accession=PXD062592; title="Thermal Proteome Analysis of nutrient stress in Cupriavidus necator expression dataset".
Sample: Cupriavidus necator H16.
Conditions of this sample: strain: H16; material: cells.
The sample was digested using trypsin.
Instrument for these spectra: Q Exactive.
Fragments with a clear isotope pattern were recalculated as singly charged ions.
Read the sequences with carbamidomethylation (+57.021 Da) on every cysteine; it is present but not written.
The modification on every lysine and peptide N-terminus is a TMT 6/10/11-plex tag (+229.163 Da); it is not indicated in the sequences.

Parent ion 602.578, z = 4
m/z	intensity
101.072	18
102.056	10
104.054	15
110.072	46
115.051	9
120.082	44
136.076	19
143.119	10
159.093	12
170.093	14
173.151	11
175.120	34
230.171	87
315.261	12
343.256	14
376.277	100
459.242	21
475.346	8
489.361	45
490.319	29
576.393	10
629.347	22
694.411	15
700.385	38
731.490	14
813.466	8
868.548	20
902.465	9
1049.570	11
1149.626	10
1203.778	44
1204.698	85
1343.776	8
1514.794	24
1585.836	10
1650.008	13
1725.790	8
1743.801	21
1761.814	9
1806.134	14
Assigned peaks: 376.277 y1 +K, 490.319 y2 +N, 694.411 y4 +GF, 459.242 b2 +ND, 629.347 b4 +IG, 700.385 b5 +A, 813.466 b6 +I, 1149.626 b9 +QAH, 1514.794 b12 +LHD, 1585.836 b13 +A, 101.072 immonium Q, 110.072 immonium H, 120.082 immonium F, 230.171 cleaved tag
Candidate: NDIGAIQAHLHDAQGFNK [very high]
Mods: only the fixed ones
Elemental formula: C100[13C]8H169N29[15N]2O31
Matched intensity: 50%
Cleavages seen: 10 of 17
Protein's organism: Cupriavidus necator